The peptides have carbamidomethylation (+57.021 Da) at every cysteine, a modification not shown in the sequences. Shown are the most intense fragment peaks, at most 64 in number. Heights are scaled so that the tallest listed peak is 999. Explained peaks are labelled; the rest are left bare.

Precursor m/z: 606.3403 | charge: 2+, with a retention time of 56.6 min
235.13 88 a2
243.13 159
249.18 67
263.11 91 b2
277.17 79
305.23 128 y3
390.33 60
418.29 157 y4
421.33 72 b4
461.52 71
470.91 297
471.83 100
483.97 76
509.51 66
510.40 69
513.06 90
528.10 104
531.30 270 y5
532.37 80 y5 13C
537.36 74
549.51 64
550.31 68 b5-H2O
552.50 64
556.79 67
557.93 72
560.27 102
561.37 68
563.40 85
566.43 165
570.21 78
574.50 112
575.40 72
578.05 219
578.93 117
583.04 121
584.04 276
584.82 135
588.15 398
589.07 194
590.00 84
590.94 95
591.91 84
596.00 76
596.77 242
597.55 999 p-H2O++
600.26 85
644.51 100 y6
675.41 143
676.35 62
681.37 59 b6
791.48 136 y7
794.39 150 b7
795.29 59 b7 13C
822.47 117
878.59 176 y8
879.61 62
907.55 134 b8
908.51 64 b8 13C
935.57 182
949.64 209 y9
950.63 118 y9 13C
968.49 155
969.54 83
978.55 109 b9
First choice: DFASFLLIASK
P(correct): 0.99
Not ruled out: none found
Modified residues: none
Elemental formula: C58H90N12O16
Calculated mass: 1210.6598 Da
Precursor error: +5.2 ppm
Share of listed intensity explained: 39%
Cleavages seen: 8 of 10
Neutral mass: 1210.666 Da

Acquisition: Experimental condition: run type: standard; material: synthetic tryptic peptide pool. Spectra were acquired by CID fragmentation; the instrument was Orbitrap Fusion ETD. Low-resolution MS/MS; allow 0.5 m/z on fragment masses. The sample consists of synthetic peptides.